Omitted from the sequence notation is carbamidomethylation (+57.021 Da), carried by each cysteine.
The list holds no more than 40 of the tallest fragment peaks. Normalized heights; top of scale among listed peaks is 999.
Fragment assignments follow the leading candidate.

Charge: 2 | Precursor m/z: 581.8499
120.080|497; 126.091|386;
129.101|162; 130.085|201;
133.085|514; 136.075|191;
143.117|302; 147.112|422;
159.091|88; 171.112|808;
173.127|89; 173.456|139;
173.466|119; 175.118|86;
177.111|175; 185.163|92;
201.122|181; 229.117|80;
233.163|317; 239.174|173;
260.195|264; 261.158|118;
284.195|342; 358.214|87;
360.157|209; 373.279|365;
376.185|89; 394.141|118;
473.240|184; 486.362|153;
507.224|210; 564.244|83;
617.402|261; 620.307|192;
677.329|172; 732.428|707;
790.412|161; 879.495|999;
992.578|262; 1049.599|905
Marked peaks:
y1: 147.112
y2: 260.195
y3: 373.279
y4: 486.362
y5: 617.402
y6: 732.428
y7: 879.495
y8: 992.578
y9: 1049.599
b2: 171.112
b3: 284.195
b6: 677.329
b7: 790.412
y1-H2O: 129.101
y1-NH3: 130.085
a2: 143.117
int LF-CO: 233.163
int LF: 261.158
int MIL: 358.214
int DMI: 360.157
int LFD: 376.185
int FDM: 394.141
int DMIL: 473.240
int LFDM: 507.224
imm(F): 120.080
Possible peptides: {"IGLFDMILIK": 0.50, "IGLFDMILLK": 0.50}
The sequence fits with Ile and with Leu.
Precursor neutral mass: 1161.685 Da

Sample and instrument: The sample: organism: mouse gut microbiome with Escherichia coli spike-in; material: feces peptides spiked with E. coli peptides; treatment: 13C-labeled E. coli peptide spike-in; dose: 50 atom% 13C. The digesting enzyme was trypsin. MS/MS on Orbitrap Fusion, fragmentation by HCD.